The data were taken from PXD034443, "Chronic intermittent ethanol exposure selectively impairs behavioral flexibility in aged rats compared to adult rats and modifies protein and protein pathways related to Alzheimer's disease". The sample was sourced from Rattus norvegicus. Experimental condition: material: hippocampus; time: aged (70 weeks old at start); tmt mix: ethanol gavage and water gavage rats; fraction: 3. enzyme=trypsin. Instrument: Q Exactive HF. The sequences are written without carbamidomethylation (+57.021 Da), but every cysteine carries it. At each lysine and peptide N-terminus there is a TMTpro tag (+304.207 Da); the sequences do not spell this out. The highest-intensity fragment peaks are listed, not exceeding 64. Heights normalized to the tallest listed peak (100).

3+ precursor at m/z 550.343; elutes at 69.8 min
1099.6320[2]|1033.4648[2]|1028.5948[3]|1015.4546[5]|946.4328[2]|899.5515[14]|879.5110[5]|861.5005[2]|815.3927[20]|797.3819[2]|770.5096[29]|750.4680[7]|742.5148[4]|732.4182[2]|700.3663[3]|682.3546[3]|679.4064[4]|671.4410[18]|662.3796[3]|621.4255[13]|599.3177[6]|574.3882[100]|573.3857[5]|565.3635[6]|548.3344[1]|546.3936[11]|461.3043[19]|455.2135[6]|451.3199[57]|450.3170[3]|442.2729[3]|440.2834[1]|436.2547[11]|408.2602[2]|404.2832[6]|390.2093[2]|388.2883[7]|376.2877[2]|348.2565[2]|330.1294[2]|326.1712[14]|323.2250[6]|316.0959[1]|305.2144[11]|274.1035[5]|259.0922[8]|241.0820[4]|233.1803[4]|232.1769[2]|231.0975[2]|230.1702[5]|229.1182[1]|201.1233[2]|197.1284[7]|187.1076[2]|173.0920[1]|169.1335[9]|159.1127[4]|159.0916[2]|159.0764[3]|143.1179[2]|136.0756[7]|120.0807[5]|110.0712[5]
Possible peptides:
  VGLPVEEAVK (prob. 99%)
Theoretical neutral mass: 1648.0057 Da | Share of listed intensity explained: 70% | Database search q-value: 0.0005 | Precursor neutral mass: 1648.007 Da
Peak assignments:
1099.6320[2] "b8+"|1033.4648[2] "?"|1028.5948[3] "b7+"|1015.4546[5] "?"|946.4328[2] "?"|899.5515[14] "b6+"|879.5110[5] "y5+"|861.5005[2] "y5-H2O+"|815.3927[20] "?"|797.3819[2] "?"|770.5096[29] "b5+"|750.4680[7] "y4+"|742.5148[4] "a5+"|732.4182[2] "?"|700.3663[3] "?"|682.3546[3] "?"|679.4064[4] "?"|671.4410[18] "b4+"|662.3796[3] "?"|621.4255[13] "y3+"|599.3177[6] "?"|574.3882[100] "b3+"|573.3857[5] "?"|565.3635[6] "?"|548.3344[1] "?"|546.3936[11] "a3+"|461.3043[19] "b2+"|455.2135[6] "internal PVEE"|451.3199[57] "y1+"|450.3170[3] "?"|442.2729[3] "?"|440.2834[1] "?"|436.2547[11] "?"|408.2602[2] "?"|404.2832[6] "b1+"|390.2093[2] "?"|388.2883[7] "?"|376.2877[2] "a1+"|348.2565[2] "?"|330.1294[2] "internal EEA"|326.1712[14] "internal PVE"|323.2250[6] "?"|316.0959[1] "?"|305.2144[11] "tag ion"|274.1035[5] "?"|259.0922[8] "internal EE"|241.0820[4] "internal EE-H2O"|233.1803[4] "?"|232.1769[2] "?"|231.0975[2] "internal EE-CO"|230.1702[5] "?"|229.1182[1] "internal VE"|201.1233[2] "internal VE-CO"|197.1284[7] "internal PV"|187.1076[2] "?"|173.0920[1] "?"|169.1335[9] "internal PV-CO"|159.1127[4] "?"|159.0916[2] "?"|159.0764[3] "?"|143.1179[2] "?"|136.0756[7] "?"|120.0807[5] "?"|110.0712[5] "?"